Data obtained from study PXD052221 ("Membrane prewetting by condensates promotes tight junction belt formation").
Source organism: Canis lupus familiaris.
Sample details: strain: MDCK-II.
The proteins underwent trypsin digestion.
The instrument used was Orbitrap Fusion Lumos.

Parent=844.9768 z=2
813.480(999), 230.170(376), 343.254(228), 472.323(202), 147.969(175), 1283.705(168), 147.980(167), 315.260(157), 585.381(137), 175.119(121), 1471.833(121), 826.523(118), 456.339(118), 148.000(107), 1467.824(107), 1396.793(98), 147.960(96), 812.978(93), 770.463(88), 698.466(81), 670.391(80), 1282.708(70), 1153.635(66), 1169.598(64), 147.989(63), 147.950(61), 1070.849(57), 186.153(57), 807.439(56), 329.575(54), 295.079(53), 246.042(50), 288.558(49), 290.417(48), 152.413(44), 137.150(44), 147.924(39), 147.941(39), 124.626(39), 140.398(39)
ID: [+229.1629]-LLELQEM[+15.9949]DALLR 0.99
Chemical formula: C71[13C]4H130N17[15N]O23S
Calculated monoisotopic mass: 1687.9381 Da
Share of listed intensity explained: 37%
Cleavages seen: 7 of 11
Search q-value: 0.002
Protein match: Integrin beta (ITGB4, A0A8C0M6I2)
Residues: 1062-1073
Species: Canis lupus
Precursor neutral mass: 1687.939 Da
Labelled peaks: y1 175.119 | y4 472.323 | b1 343.254 | b2 456.339 | b3 585.381 | b4 698.466 | b5 826.523 | y6-CH4SO 670.391 | b8-CH4SO 1153.635 | a1 315.260 | parent-CH4SO 2+ 812.978 | tag ion 230.170